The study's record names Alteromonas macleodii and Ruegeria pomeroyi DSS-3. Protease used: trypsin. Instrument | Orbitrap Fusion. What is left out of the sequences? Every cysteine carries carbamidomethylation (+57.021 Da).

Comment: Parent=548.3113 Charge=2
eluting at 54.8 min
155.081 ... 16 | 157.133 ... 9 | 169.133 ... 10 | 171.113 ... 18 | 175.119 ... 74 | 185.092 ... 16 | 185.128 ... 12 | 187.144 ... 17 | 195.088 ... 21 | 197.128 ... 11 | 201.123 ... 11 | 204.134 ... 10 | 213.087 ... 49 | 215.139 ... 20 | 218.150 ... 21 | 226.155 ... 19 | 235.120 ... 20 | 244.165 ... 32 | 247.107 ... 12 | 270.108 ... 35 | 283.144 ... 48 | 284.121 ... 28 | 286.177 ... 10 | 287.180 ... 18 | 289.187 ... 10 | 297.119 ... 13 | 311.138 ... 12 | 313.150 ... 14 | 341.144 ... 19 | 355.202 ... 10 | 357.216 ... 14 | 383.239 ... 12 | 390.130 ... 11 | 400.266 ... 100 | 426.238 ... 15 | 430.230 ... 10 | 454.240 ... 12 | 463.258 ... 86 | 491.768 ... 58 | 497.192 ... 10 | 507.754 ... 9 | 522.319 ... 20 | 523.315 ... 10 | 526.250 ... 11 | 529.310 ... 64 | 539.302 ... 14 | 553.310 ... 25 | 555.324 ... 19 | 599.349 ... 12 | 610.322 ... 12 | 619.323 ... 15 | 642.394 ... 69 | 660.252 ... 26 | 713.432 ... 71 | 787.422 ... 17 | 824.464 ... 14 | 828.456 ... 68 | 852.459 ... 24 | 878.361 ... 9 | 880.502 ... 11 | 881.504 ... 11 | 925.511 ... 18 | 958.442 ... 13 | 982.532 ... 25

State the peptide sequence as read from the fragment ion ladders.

Converting the precursor at m/z 548.3113 (2+) to neutral mass gives 1094.608 Da.

Beginning at water plus a proton (19.018), read the y ions from the C-terminus:
y1 175.119: +156.101 = R
y3 400.266: +225.147 = a gap that fits K + P (order open)
y4 529.310: +129.044 = E
y5 642.394: +113.084 = L/I
y6 713.432: +71.038 = A
y7 828.456: +115.024 = D
y8 925.511: +97.055 = P
y9 982.532: +57.021 = G
From the final y ion to the whole peptide (MH+): 113.08 = L/I

Putting the steps together: LGPDALE[225.147 Da]R. This is not a full sequence. L is written for L/I.

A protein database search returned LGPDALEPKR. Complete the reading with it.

The gap of 225.147 is PK, calculated 225.148.
Calculated mass 1094.608 Da; observed 1094.608 Da.

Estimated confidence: near certain
Annotation:
  155.081 internal GP
  157.133 internal AL-CO
  171.113 b2
  175.119 y1
  185.092 internal PD-CO
  185.128 internal AL
  213.087 internal PD
  226.155 internal PK
  270.108 internal GPD
  284.121 internal PDA
  341.144 internal GPDA
  357.216 y6^2+
  383.239 y3-NH3
  400.266 y3
  463.258 y8^2+
  491.768 y9^2+
  526.250 internal PDALE
  529.310 y4
  539.302 precursor-H2O^2+
  642.394 y5
  713.432 y6
  828.456 y7
  925.511 y8
  982.532 y9
Probably mixed in: HGGMGGYFAAK/2 at m/z 548.26, with b2 195.088, y2 218.150, y3 289.187, b6 497.192, b7 660.252, b9 878.361, y10 958.442